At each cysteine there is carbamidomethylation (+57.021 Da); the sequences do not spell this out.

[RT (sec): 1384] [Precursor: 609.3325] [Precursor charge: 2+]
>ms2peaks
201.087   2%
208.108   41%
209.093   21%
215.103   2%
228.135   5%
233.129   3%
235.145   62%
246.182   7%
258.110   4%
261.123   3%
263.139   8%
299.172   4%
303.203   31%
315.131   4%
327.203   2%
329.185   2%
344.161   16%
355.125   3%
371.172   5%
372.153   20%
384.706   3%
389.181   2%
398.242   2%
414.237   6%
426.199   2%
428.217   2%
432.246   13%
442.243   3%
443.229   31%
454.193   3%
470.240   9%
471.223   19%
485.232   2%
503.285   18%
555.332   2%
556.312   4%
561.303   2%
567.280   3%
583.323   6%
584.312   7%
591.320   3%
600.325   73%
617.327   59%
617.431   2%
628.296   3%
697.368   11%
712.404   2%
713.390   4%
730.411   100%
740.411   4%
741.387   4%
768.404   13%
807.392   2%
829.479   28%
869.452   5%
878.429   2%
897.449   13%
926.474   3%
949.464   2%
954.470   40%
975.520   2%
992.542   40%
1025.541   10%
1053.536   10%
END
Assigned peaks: int AE = 201.087, b2-H2O = 208.108, b2-NH3 = 209.093, int IN = 228.135, int PY-CO = 233.129, int YV-CO = 235.145, y2 = 246.182, int AEG = 258.110, int PY = 261.123, int YV = 263.139, int INA = 299.172, y3 = 303.203, int NAE = 315.131, int VIN = 327.203, b3-H2O = 371.172, b3-NH3 = 372.153, b3 = 389.181, int VINA = 398.242, y4-H2O = 414.237, int INAE = 428.217, y4 = 432.246, b4-H2O = 470.240, b4-NH3 = 471.223, y5 = 503.285, b5-H2O = 583.323, b5-NH3 = 584.312, parent-H2O^2+ = 600.325, y6 = 617.327, b6-H2O = 697.368, y7-H2O = 712.404, y7-NH3 = 713.390, y7 = 730.411, b7-H2O = 768.404, y8 = 829.479, b8-H2O = 897.449, b9-H2O = 954.470, y9-NH3 = 975.520, y9 = 992.542, b10-H2O = 1053.536
Top hit: QPYVINAEGVK, probability 99%
Formula: C55H88N14O17; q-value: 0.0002; Observed mass: 1216.650 Da

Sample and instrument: The sample comes from Galleria mellonella. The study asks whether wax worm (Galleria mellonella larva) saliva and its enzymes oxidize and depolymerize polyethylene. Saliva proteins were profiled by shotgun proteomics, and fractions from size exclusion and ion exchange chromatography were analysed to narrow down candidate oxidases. The sample: material: saliva; time: larva; medium: beeswax. Peptides were produced with trypsin as the protease. Note that the instrument was Q Exactive HF.